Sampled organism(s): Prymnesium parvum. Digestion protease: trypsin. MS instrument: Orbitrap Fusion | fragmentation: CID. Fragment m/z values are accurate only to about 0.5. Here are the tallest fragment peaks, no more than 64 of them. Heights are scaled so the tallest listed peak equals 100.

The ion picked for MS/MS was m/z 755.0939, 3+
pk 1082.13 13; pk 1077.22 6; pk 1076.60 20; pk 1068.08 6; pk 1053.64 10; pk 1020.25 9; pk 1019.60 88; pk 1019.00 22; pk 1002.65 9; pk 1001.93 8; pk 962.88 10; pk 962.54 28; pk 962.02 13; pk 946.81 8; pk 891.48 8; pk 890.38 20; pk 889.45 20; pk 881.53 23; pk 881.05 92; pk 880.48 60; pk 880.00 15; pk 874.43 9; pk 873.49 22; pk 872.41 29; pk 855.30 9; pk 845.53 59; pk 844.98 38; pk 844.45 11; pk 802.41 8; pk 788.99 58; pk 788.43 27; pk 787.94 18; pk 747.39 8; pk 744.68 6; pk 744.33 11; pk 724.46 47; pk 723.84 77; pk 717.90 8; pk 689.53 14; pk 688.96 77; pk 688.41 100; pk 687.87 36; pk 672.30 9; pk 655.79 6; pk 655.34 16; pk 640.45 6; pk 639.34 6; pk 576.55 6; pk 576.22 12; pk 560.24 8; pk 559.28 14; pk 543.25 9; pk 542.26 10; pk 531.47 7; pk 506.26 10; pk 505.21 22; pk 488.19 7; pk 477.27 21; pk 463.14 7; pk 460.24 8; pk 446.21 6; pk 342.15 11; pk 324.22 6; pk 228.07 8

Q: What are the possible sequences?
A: LNNYALEAPPKPLNNQLLIK
Estimated probability: 99%

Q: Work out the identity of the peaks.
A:
- y11^2, 639.34
- y12^2, 688.41
- y13^2, 723.84
- y14^2, 788.43
- y15^2, 844.98
- y16^2, 880.00
- y17^2, 962.02
- y18^2, 1019.00
- b2, 228.07
- b3, 342.15
- b4, 505.21
- b5, 576.22
- b10^2, 542.26
- b12^2, 655.34
- b18^2, 1002.65
- b3-H2O, 324.22
- b4-NH3, 488.19
- b5-NH3, 559.28
- b6-NH3, 672.30
- b8-NH3, 872.41
- b8 or b16^2, 889.45
- b4 13C, 506.26

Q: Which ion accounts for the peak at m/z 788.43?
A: At m/z 788.43: y14^2, corresponding to the last 14 residues (EAPPKPLNNQLLIK), charge 2+.

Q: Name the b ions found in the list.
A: b2, b3, b4, b5, b10, b12 and b18.

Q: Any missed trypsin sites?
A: The peptide contains none.